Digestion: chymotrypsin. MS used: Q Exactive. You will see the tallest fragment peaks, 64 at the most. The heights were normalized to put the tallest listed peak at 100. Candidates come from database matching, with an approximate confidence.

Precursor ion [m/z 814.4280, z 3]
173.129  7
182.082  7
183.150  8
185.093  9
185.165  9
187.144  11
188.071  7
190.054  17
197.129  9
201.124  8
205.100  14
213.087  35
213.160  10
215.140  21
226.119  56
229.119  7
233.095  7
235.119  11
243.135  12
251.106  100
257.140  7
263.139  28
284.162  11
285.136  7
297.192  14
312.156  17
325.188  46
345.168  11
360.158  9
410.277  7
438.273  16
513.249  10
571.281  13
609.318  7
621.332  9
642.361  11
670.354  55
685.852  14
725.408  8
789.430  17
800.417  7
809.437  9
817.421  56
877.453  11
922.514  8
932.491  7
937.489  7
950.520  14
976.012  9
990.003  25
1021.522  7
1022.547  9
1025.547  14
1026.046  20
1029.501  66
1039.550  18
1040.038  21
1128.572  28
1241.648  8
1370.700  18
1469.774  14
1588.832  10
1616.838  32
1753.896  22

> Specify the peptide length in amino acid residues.
21 residues in total.

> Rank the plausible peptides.
DRGELVFPDVIEVFHPQVITM
ID confidence: 99%

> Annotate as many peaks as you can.
PD-CO internal 185.093
LV-CO internal 185.165
IT-CO internal 187.144
IT-H2O internal 197.129
EV-CO internal 201.124
PD internal 213.087
LV internal 213.160
IT internal 215.140
PQ internal 226.119
EV internal 229.119
y2-H2O 233.095
HP internal 235.119
EL internal 243.135
y2 251.106
FH-CO internal 257.140
FH internal 285.136
PDV internal 312.156
PQV internal 325.188
FPD internal 360.158
PQVI internal 438.273
EVFH internal 513.249
b5 571.281
b11^2 621.332
a6 642.361
b6 670.354
b12^2 685.852
a7 789.430
b14-NH3^2 800.417
b7 817.421
b15^2 877.453
b17^2 990.003
b9 1029.501
b18^2 1039.550
b10 1128.572
b11 1241.648
b12 1370.700
b13 1469.774
a14 1588.832
b14 1616.838
b15 1753.896

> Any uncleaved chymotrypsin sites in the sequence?
missed=2; after L5 and F14.

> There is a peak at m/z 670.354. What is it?
The peak at m/z 670.354 is the ion b6, which here means the first 6 residues (DRGELV), charge 1+.